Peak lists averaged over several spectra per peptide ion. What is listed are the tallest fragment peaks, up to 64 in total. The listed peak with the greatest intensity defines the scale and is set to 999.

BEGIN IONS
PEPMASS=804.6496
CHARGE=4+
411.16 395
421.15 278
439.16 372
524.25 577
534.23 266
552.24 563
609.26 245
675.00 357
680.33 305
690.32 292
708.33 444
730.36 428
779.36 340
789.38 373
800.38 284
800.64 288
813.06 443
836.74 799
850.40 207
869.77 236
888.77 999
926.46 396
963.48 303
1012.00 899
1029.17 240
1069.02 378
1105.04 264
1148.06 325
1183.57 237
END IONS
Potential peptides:
#1 MGSYLGVAAASANPPHFIHLC[+57.0215]YKPTDGNVK | 90%
Modifications: carbamidomethylation on C21 | Monoisotopic mass: 3214.5692 Da | Intensity explained: 96% | Backbone bonds with an ion: 11 of 29 | Order not shown by the fragments: M1-Y4, S11-A12, P15-K23, P24-K30
Annotated peaks: 411.16 is a4 | 421.15 is b4-H2O | 439.16 is b4 | 524.25 is a5 | 534.23 is b5-H2O | 552.24 is b5 | 609.26 is b6 | 675.00 is y17+++ | 680.33 is a7 | 690.32 is b7-H2O | 708.33 is b7 | 730.36 is y7 | 779.36 is b8 | 789.38 is y21+++ | 800.38 is precursor-NH3++++ | 800.64 is precursor-NH3++++ iso1 | 813.06 is y22+++ | 836.74 is y23+++ | 850.40 is b9 | 869.77 is y24+++ | 888.77 is y25+++ | 926.46 is y26+++ | 963.48 is y16++ | 1012.00 is y17++ | 1069.02 is y18++ | 1148.06 is y20++ | 1183.57 is y21++

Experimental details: Origin (species): Zea mays. The peptide ions were fragmented by CID.